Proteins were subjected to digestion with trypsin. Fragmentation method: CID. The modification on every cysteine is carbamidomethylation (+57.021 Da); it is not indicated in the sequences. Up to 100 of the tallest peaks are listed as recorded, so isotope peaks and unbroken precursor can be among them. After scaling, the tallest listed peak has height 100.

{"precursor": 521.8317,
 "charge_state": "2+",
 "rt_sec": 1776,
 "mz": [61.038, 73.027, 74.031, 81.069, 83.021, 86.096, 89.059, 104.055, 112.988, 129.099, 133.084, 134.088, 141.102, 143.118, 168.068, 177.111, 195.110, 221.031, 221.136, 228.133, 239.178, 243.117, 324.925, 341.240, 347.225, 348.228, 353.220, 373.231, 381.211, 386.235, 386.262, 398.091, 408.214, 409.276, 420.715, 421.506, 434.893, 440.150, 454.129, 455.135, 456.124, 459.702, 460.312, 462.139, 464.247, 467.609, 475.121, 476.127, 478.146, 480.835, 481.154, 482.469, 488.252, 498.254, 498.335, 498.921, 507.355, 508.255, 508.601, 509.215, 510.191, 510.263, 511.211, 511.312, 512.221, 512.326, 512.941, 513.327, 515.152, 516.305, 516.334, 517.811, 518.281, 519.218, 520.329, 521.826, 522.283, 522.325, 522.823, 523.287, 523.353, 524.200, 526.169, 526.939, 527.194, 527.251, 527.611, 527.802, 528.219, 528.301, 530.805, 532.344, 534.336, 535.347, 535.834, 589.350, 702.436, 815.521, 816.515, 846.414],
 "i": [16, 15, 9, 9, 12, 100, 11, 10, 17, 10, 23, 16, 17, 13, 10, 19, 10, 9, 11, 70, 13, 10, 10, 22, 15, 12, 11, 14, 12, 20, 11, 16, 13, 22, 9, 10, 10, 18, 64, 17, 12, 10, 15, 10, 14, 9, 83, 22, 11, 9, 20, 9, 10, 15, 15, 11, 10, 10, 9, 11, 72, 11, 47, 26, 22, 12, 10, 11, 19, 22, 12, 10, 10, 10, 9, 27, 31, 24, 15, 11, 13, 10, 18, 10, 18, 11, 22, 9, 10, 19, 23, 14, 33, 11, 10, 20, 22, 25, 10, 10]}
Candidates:
1) LNILELSLK [0.80]
Neutral mass: 1041.649 Da
Interpreted peaks: 347.225 = y3, 460.312 = y4, 589.350 = y5, 702.436 = y6, 815.521 = y7, 228.133 = b2, 521.826 = p++, 86.096 = imm(L/I), 522.325 = p++ M+1, 522.823 = p++ M+2